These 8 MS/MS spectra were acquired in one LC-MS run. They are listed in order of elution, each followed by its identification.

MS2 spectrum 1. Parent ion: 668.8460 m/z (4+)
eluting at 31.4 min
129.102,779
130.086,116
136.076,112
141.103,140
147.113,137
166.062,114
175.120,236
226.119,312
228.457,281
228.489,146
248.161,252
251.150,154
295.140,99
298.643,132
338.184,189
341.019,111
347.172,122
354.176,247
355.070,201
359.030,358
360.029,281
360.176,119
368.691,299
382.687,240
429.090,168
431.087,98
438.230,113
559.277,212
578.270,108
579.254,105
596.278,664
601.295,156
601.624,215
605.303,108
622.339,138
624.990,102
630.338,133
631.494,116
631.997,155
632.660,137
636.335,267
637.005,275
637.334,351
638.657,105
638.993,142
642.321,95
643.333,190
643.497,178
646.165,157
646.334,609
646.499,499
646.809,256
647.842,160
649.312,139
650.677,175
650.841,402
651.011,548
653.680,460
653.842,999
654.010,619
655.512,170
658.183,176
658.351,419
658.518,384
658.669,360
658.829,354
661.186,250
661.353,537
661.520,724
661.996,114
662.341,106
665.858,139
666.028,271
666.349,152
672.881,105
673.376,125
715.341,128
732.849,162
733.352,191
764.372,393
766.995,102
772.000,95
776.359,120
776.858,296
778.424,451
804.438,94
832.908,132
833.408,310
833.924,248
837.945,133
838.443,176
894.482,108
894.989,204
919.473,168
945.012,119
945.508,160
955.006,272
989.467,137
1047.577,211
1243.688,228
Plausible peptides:
1. KENSHPAPQQPSQPVKDTVQEVTK, probability 90%
Modifications: none
Share of listed intensity explained: 27%
Backbone bonds with an ion: 11 of 23
Organism: Homo sapiens
Order not fixed by the main ion series: K1-H5, P8-Q9, P11-Q13, P14-V15, T18-V22
Fragment matches:
  129.102 y1-H2O+
  130.086 y1-NH3+
  147.113 y1+
  248.161 y2+
  298.643 b5++
  347.172 b6++
  354.176 b3-H2O+
  382.687 b7++
  559.277 b10++
  578.270 b5-H2O+
  579.254 b5-NH3+
  596.278 b5+
  622.339 y11++
  637.005 y17+++
  637.334 y17+++ isotope
  642.321 b12-H2O++
  715.341 b13++
  764.372 b7+
  778.424 y14++
  804.438 y7+
  833.924 y15-NH3++
  919.473 y8+
  955.006 y17++
  989.467 b9+
  1047.577 y9+
  1243.688 y11+

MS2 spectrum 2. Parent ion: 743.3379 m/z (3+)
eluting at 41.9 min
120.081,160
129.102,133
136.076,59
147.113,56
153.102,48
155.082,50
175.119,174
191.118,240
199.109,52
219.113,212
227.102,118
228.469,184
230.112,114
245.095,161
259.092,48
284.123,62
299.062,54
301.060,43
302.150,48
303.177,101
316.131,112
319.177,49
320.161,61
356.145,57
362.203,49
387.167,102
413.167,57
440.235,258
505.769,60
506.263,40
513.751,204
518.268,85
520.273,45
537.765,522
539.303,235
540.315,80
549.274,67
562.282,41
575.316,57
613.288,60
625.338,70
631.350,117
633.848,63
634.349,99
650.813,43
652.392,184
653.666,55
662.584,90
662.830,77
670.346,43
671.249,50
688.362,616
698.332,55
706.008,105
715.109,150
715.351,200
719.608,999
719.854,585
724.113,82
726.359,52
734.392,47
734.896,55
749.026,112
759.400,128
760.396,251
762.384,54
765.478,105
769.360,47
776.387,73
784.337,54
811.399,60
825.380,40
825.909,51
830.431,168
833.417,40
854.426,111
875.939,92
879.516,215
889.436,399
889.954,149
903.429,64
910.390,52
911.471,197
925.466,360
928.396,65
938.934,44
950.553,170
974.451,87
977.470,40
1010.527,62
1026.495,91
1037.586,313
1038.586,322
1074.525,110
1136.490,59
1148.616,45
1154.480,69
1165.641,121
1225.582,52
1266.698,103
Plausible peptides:
1. GPEEEEIGSPEPM[+15.9949]AAPASASQK, probability 99%
Modifications: oxidation on M13
Share of listed intensity explained: 19%
Backbone bonds with an ion: 14 of 21
Organism: Homo sapiens
Order not fixed by the main ion series: G1-P2, G8-S9, P10-E11, P16-A17, S18-A19, S20-Q21
Fragment matches:
  129.102 y1-H2O+
  147.113 y1+
  155.082 b2+
  284.123 b3+
  362.203 y3+
  413.167 b4+
  505.769 y11-CH4SO++
  520.273 y5+
  537.765 y11++
  650.813 y13++
  670.346 y7-H2O+
  671.249 b6+
  688.362 y7+
  759.400 y8+
  784.337 b7+
  830.431 y9+
  928.396 b9+
  977.470 y10+
  1010.527 y11-CH4SO+
  1074.525 y11+
  1154.480 b11+
Another precursor seems to contribute: AFTQSANLIVHQR/2 at m/z 742.90, with y1+ 175.119, b2+ 219.113, y2+ 303.177, b3+ 320.161, y3+ 440.235, y4+ 539.303, y5+ 652.392, y6+ 765.478, b8+ 833.417, y7+ 879.516, y8+ 950.553, y9+ 1037.586, y10+ 1165.641, y11+ 1266.698

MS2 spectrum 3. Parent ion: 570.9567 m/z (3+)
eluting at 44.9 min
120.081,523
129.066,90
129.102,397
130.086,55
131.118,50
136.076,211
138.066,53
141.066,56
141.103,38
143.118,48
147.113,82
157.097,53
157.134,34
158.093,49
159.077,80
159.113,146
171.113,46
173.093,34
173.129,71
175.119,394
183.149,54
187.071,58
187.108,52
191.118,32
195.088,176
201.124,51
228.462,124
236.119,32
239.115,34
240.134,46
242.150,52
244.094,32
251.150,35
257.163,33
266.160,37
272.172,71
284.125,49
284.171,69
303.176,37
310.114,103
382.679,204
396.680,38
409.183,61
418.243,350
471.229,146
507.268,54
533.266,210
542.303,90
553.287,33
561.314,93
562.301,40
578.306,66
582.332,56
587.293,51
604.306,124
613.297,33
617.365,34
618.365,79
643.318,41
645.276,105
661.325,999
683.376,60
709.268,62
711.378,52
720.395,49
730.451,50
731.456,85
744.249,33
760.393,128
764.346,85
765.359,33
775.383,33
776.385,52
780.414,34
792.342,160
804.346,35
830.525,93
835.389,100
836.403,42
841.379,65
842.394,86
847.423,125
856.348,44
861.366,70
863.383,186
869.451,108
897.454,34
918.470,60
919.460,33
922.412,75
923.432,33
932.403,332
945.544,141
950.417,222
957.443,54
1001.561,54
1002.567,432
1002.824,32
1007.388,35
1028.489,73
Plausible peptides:
1. RDAQVIADMEAQVHK, probability 90%
Modifications: none
Share of listed intensity explained: 12%
Backbone bonds with an ion: 8 of 14
Organism: Homo sapiens
Order not fixed by the main ion series: R1-Q4, V5-I6, A11-V13
Fragment matches:
  129.102 y1-H2O+
  130.086 y1-NH3+
  147.113 y1+
  236.119 b4++
  266.160 y2-H2O+
  284.171 y2+
  471.229 b4+
  582.332 y5+
  683.376 b6+
  711.378 y6+
  869.451 b8+
  957.443 y8+
  1028.489 y9+
Another precursor seems to contribute: AGGGRDMFASVGADGSVR/3 at m/z 570.60, with b2+ 129.066, y1+ 175.119, y4+ 418.243, y5+ 533.266, y6+ 604.306, b7+ 645.276, y7+ 661.325, y8+ 760.393, b8+ 792.342, y9+ 847.423, b9+ 863.383, b10+ 950.417

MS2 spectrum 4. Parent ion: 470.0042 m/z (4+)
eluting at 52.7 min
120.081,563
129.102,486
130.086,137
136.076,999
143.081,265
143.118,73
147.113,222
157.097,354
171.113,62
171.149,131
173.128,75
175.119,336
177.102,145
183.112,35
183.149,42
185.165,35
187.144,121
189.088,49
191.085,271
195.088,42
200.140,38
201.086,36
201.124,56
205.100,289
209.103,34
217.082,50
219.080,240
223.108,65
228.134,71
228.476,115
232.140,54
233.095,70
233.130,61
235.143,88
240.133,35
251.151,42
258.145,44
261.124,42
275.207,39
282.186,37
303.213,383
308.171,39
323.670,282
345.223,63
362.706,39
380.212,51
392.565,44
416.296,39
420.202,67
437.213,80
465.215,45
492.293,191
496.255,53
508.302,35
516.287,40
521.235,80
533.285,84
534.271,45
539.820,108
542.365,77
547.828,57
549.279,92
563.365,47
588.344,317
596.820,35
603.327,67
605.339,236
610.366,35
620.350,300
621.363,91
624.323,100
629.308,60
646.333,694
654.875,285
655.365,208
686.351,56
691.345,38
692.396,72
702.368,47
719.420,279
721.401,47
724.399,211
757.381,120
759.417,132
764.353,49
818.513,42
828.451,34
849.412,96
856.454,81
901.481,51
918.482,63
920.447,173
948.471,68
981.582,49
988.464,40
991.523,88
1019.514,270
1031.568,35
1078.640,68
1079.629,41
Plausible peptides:
1. VYDRVSVEAVLPMDKR, probability 99%
Modifications: none
Share of listed intensity explained: 28%
Backbone bonds with an ion: 8 of 15
Organism: Homo sapiens
Order not fixed by the main ion series: V1-R4, V5-E8, M13-D14
Fragment matches:
  136.076 immonium Y
  175.119 y1+
  235.143 a2+
  303.213 y2+
  323.670 y5++
  380.212 y6++
  534.271 b4+
  549.279 y4+
  629.308 y5-NH3+
  646.333 y5+
  759.417 y6+
  948.471 b8+
  991.523 a9+
  1019.514 b9+

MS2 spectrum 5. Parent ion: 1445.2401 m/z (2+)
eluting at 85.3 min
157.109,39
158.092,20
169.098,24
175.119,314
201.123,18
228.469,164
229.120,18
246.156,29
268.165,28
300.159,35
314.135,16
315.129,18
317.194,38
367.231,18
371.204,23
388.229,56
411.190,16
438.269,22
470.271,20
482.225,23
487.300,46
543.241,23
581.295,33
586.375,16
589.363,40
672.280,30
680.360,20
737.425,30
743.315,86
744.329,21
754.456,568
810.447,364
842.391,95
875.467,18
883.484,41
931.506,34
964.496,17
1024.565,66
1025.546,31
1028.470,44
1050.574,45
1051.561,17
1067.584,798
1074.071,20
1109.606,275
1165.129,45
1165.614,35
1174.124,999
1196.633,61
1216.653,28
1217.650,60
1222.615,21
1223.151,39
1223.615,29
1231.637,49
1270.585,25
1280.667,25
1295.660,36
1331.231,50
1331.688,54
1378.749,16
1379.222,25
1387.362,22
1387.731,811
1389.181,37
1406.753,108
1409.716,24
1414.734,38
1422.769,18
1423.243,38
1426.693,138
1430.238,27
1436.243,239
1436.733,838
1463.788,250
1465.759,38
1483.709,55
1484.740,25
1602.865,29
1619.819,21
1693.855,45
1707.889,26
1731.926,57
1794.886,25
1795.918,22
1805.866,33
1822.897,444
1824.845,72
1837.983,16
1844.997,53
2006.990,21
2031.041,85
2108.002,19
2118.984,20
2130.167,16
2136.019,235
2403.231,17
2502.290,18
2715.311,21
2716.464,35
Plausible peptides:
1. DLAQDEAVWLERGPLEPSEPAVVAAAR, probability 99%
Modifications: none
Share of listed intensity explained: 88%
Backbone bonds with an ion: 22 of 26
Organism: Homo sapiens
Order not fixed by the main ion series: L10-E11, P14-L15, P17-S18, P20-A21
Fragment matches:
  157.109 y1-H2O+
  158.092 y1-NH3+
  169.098 internal PA
  175.119 y1+
  201.123 a2+
  229.120 b2+
  246.156 y2+
  268.165 internal GPL
  300.159 b3+
  314.135 internal EPS
  315.129 internal AQD
  317.194 y3+
  367.231 internal PAVV
  371.204 y4-NH3+
  388.229 y4+
  411.190 b4-NH3+
  438.269 internal PAVVA
  470.271 y5-NH3+
  482.225 internal PSEPA
  487.300 y5+
  543.241 b5+
  581.295 internal PSEPAV
  586.375 y6+
  672.280 b6+
  737.425 y8-NH3+
  743.315 b7+
  754.456 y8+
  810.447 y16++
  842.391 b8+
  883.484 y9+
  931.506 y18++
  1024.565 y19++
  1028.470 b9+
  1050.574 y11-NH3+
  1067.584 y11+
  1074.071 y20++
  1109.606 y21++
  1165.129 y22-H2O++
  1165.614 y22-NH3++
  1174.124 y22++
  1196.633 y12+
  1222.615 y23-H2O++
  1231.637 y23++
  1270.585 b11+
  1295.660 y24++
  1378.749 y26-H2O++
  1379.222 y26-NH3++
  1387.731 y26++
  1406.753 y14+
  1426.693 b12+
  1436.243 precursor-H2O++
  1436.733 precursor-NH3++
  1463.788 y15+
  1483.709 b13+
  1602.865 y16-NH3+
  1693.855 b15+
  1731.926 y17-NH3+
  1805.866 b16-NH3+
  1822.897 b16+
  1844.997 y18-NH3+
  2006.990 b18+
  2031.041 y19-NH3+
  2118.984 b19-NH3+
  2130.167 y20-NH3+
  2136.019 b19+
  2403.231 b22+
  2502.290 b23+
  2715.311 b26+

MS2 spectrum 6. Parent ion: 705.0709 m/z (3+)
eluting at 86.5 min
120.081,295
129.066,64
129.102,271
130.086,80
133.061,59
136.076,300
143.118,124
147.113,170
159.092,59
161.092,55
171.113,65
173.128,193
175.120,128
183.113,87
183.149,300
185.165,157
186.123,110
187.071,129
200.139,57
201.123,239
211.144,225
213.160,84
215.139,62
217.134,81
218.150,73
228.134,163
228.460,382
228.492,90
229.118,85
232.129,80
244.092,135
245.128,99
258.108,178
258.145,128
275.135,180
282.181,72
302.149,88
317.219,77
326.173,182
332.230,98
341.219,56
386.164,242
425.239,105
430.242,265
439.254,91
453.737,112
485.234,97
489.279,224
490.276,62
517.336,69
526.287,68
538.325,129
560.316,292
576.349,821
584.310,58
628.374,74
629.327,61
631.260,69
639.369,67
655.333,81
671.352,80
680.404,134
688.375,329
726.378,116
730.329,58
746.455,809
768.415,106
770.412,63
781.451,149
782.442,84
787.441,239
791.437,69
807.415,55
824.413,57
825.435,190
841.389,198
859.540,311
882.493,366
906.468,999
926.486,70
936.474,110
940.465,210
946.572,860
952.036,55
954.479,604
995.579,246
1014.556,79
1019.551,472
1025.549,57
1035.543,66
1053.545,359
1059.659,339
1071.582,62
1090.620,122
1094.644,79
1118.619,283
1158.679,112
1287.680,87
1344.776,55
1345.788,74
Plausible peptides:
1. ARVLSTYDIVITTYSLVAK, probability 99%
Modifications: none
Share of listed intensity explained: 26%
Backbone bonds with an ion: 12 of 18
Organism: Homo sapiens
Order not fixed by the main ion series: A1-T6, S15-L16
Fragment matches:
  129.102 y1-H2O+
  130.086 y1-NH3+
  136.076 immonium Y
  147.113 y1+
  200.139 y2-H2O+
  201.123 y2-NH3+
  218.150 y2+
  317.219 y3+
  453.737 b8++
  517.336 y5+
  628.374 b6+
  680.404 y6+
  781.451 y7+
  791.437 b7+
  882.493 y8+
  906.468 b8+
  995.579 y9+
  1019.551 b9+
  1090.620 a10+
  1094.644 y10+
  1118.619 b10+

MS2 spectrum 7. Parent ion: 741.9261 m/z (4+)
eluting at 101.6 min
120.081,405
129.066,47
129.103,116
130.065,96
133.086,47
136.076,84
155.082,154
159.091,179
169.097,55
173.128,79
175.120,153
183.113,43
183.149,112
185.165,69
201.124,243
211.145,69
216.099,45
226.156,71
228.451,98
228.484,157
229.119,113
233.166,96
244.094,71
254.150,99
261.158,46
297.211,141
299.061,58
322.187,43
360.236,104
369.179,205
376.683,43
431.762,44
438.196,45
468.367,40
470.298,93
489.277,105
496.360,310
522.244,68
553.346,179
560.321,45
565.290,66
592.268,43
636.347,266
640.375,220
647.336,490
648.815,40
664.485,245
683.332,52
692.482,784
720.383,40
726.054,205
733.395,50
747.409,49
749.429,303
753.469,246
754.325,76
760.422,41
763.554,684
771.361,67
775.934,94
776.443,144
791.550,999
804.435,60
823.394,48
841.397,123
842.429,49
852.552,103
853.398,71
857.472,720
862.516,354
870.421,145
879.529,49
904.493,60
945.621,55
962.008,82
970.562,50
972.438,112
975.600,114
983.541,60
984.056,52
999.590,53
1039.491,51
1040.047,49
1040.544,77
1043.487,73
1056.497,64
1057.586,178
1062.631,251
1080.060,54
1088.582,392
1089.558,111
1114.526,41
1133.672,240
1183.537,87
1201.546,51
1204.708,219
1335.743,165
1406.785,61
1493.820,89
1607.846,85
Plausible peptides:
1. KIEVPAQLKELVSDLSSQFVISPPALR, probability 90%
Modifications: none
Share of listed intensity explained: 17%
Backbone bonds with an ion: 9 of 26
Organism: Homo sapiens
Order not fixed by the main ion series: K1-V4, P5-A6, Q7-L8, K9-D14, L15-Q18, F19-V20, P23-L26
Fragment matches:
  120.081 immonium F
  175.120 y1+
  431.762 b8-NH3++
  470.298 b4+
  553.346 y5+
  560.321 b10-NH3++
  640.375 y6+
  749.429 b7-NH3+
  753.469 y7+
  775.934 b14++
  776.443 y21+++
  862.516 b8-NH3+
  879.529 b8+
  983.541 b18++
  999.590 y9+
Another precursor seems to contribute: DLENEGLVWISLPLPSTSQK/3 at m/z 742.73, with b2+ 229.119, y6+ 647.336, y7+ 760.422, y8+ 857.472, b8+ 870.421, y9+ 970.562, b9+ 1056.497, y10+ 1057.586

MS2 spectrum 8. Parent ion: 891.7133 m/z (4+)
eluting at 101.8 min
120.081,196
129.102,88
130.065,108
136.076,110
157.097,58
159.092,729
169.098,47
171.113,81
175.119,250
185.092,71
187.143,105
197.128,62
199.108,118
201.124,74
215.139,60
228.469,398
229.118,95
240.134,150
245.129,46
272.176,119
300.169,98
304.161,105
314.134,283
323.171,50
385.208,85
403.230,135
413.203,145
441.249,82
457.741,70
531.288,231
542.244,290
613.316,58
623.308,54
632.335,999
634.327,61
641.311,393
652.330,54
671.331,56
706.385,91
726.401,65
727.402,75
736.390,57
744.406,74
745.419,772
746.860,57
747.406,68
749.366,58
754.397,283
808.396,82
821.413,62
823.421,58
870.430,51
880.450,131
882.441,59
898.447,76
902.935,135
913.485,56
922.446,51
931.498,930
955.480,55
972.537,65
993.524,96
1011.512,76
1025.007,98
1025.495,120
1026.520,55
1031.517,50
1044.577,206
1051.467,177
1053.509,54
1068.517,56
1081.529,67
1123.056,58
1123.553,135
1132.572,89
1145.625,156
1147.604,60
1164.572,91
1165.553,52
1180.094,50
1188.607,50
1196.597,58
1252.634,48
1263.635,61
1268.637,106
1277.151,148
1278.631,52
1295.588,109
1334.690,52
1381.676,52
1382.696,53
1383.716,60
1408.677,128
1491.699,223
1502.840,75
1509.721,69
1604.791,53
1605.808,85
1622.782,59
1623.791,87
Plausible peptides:
1. GSIPTDVEVLPTETEIHNEPFLTLWLTQVER, probability 90%
Modifications: none
Share of listed intensity explained: 59%
Backbone bonds with an ion: 12 of 30
Organism: Homo sapiens
Order not fixed by the main ion series: G1-V9, P11-E19, P20-L22
Fragment matches:
  120.081 immonium F
  159.092 immonium W
  171.113 internal PT-CO
  175.119 y1+
  187.143 internal LT-CO
  197.128 internal LT-H2O
  199.108 internal PT
  201.124 internal SI
  215.139 internal LT
  229.118 internal VE
  240.134 b3-H2O+
  245.129 internal PF
  272.176 internal LW-CO
  300.169 internal LW
  304.161 y2+
  314.134 internal PTD
  403.230 y3+
  413.203 internal PTDV
  457.741 y7-NH3++
  531.288 y4+
  542.244 internal PTDVE
  632.335 y5+
  641.311 internal PTDVEV
  652.330 b7-H2O+
  727.402 y6-H2O+
  745.419 y6+
  898.447 b9+
  913.485 y7-H2O+
  931.498 y7+
  993.524 b10-H2O+
  1044.577 y8+
  1145.625 y9+
  1188.607 precursor+++
  1268.637 y21-NH3++
  1277.151 y21++
  1502.840 y12+

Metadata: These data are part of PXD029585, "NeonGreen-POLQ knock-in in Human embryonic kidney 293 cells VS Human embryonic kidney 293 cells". Species sampled: Homo sapiens. Recorded for this sample: strain: HEK-293T; material: nuclear extract; extract: mNeonGreen-Trap immunoprecipitation. The digestion used trypsin. Spectra from Orbitrap Exploris 480, fragmentation method HCD.